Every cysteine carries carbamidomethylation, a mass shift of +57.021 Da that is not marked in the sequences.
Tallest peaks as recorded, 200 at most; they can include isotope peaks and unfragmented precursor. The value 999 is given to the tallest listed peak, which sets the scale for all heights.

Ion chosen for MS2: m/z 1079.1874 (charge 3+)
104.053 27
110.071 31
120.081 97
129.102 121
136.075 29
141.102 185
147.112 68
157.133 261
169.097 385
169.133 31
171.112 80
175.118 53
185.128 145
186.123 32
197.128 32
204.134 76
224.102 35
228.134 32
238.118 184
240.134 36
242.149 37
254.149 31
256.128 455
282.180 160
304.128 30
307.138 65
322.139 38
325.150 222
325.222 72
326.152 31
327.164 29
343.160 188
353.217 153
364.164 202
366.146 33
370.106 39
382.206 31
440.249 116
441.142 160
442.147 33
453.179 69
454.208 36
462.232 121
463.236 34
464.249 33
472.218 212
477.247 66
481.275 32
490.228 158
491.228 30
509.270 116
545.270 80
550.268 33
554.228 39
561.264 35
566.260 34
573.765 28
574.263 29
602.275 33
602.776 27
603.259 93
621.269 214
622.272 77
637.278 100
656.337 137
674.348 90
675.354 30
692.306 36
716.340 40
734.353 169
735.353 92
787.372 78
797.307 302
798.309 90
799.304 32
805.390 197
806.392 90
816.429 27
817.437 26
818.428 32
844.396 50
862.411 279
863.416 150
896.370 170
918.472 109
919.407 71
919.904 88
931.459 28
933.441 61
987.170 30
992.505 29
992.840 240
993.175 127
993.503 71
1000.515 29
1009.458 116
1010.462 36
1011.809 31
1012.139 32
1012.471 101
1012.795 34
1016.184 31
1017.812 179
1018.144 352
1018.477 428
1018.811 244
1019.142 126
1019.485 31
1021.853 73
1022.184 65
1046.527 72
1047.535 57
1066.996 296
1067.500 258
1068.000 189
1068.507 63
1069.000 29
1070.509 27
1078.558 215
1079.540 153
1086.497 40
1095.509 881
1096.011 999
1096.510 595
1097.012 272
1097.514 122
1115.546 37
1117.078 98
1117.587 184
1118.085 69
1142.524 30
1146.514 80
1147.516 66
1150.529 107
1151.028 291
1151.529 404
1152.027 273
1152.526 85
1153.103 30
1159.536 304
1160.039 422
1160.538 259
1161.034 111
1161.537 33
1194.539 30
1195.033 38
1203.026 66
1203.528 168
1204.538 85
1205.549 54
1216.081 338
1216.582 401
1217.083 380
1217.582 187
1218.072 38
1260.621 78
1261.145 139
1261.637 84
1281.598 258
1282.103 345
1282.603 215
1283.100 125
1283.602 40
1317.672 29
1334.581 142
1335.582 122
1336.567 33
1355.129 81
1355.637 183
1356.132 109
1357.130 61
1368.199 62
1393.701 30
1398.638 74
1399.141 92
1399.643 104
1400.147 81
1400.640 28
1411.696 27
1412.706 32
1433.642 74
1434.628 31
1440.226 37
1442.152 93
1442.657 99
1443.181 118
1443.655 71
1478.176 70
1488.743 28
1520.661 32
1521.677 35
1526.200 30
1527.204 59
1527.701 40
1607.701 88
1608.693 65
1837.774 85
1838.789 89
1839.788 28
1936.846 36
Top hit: ALPASSFMLQGPVVTESSVMGHLVCCLCGK
Conf.: firm
Alternatives: nothing close
Mods: only the fixed ones; Monoisotopic mass: 3234.5368 Da; Precursor error: +1.1 ppm; Share of listed intensity explained: 74%; Source protein: Transcription factor 20 (TCF20, Q9UGU0); Species: Homo sapiens; Residues the ladder does not order: A1-L2, P12-V13, T15-E16
Ions assigned: 147.112 y1 | 204.134 y2 | 364.164 y3 | 477.247 y4 | 637.278 y5 | 797.307 y6 | 896.370 y7 | 1009.458 y8 | 1146.514 y9 | 573.765 y9^2 | 1203.528 y10 | 602.275 y10^2 | 1334.581 y11 | 1433.642 y12 | 1520.661 y13 | 1607.701 y14 | 919.407 y16^2 | 1936.846 y17 | 1066.996 y19^2 | 1095.509 y20^2 | 1159.536 y21^2 | 1216.081 y22^2 | 1281.598 y23^2 | 1355.129 y24^2 | 1398.638 y25^2 | 1442.152 y26^2 | 1526.200 y28^2 | 1017.812 y28^3 | 185.128 b2 | 282.180 b3 | 353.217 b4 | 440.249 b5 | 674.348 b7 | 805.390 b8 | 918.472 b9 | 1046.527 b10 | 129.102 y1-H2O | 186.123 y2-H2O | 1086.497 y20-H2O^2 | 1150.529 y21-H2O^2 | 1151.028 y21-NH3^2 | 509.270 b6-H2O | 656.337 b7-H2O | 787.372 b8-H2O | 157.133 a2 | 325.222 a4 | 141.102 internal-PA-CO | 169.097 internal-PA | 169.133 internal-PV-CO | 197.128 internal-PV | 238.118 internal-PAS-H2O | 242.149 internal-LQ | 254.149 internal-GPV | 256.128 internal-PAS | 304.128 internal-SSF-H2O | 322.139 internal-SSF | 343.160 internal-PASS | 366.146 internal-SFM | 382.206 internal-QGPV | 453.179 internal-SSFM | 490.228 internal-PASSF | 621.269 internal-PASSFM | 104.053 imm. M | 110.071 imm. H | 120.081 imm. F | 491.228 internal-PASSF iso1 | 574.263 y9^2 iso1 | 602.776 y10^2 iso1 | 622.272 internal-PASSFM iso1 | 675.354 b7 iso1 | 798.309 y6 iso1 | 806.392 b8 iso1 | 919.904 y16^2 iso1 | 1010.462 y8 iso1 | 1018.144 y28^3 iso1 | 1018.477 y28^3 iso2 | 1018.811 y28^3 iso3 | 1047.535 b10 iso1 | 1067.500 y19^2 iso1 | 1068.000 y19^2 iso2 | 1068.507 y19^2 iso3 | 1096.011 y20^2 iso1 | 1096.510 y20^2 iso2 | 1097.012 y20^2 iso3 | 1147.516 y9 iso1 | 1151.529 y21-NH3^2 iso1 | 1152.027 y21-NH3^2 iso2 | 1152.526 y21-NH3^2 iso3 | 1160.039 y21^2 iso1 | 1160.538 y21^2 iso2 | 1161.034 y21^2 iso3 | 1204.538 y10 iso1 | 1205.549 y10 iso2 | 1216.582 y22^2 iso1 | 1217.083 y22^2 iso2 | 1217.582 y22^2 iso3 | 1282.103 y23^2 iso1 | 1282.603 y23^2 iso2 | 1283.100 y23^2 iso3 | 1335.582 y11 iso1 | 1355.637 y24^2 iso1 | 1356.132 y24^2 iso2 | 1399.141 y25^2 iso1 | 1399.643 y25^2 iso2 | 1400.147 y25^2 iso3 | 1442.657 y26^2 iso1 | 1521.677 y13 iso1 | 1608.693 y14 iso1

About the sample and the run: Sample source (organism): Homo sapiens. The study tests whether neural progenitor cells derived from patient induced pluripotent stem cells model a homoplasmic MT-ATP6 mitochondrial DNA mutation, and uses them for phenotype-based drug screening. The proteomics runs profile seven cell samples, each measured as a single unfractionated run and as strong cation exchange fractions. Experimental condition: method: strong cation exchange fractionation; extract: strong cation exchange peptide fraction; fraction: SCX fraction X. Digestion of the proteins employed trypsin. The technique used to fragment the peptides was HCD.